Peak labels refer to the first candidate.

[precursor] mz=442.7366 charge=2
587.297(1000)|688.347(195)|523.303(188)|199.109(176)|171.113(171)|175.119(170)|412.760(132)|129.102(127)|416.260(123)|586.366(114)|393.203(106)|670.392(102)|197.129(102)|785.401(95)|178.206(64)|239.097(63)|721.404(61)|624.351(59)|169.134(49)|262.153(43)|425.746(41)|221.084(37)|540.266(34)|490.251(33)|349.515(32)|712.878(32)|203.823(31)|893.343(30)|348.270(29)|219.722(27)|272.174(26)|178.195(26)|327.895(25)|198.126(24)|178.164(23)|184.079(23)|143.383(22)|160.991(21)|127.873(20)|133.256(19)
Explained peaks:
y1 +R: 175.119
y2 +P: 272.174
y4 +AM[+15.9949]: 490.251
y5 +P: 587.297
y6 +T: 688.347
y7 +P: 785.401
y7(2+): 393.203
b2 +VP: 197.129
y5-64: 523.303
y6-64: 624.351
y7-64: 721.404
a2: 169.134
internal-PT-28: 171.113
internal-PT: 199.109
Best match: VPTPAM[+15.9949]PR
Reliability: 99%
Not ruled out: -
Elemental formula: C38H65N11O11S
Theoretical neutral mass: 883.4586 Da
Precursor error: +0.1 ppm
Share of listed intensity explained: 66%
Bond coverage: 6 of 7
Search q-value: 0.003
Protein: Sequestosome-1-like isoform X1 (LOC113496361, A0A7E5VT66)
Observed mass: 883.459 Da
Order taken from the database: A5-M6

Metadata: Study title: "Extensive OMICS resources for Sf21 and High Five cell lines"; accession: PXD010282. Species listed for the study: Spodoptera frugiperda and Trichoplusia ni. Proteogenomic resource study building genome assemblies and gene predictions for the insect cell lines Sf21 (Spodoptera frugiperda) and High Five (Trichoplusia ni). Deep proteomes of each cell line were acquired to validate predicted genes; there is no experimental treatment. Conditions of this sample: strain: High Five; material: cells; extract: tryptic peptides, high pH reversed-phase prefractionated; method: MaxQuant Andromeda peak list, HCD FTMS. Digested with trypsin. The peak lists were processed by MaxQuant, which moves fragments of known charge to their 1+ m/z.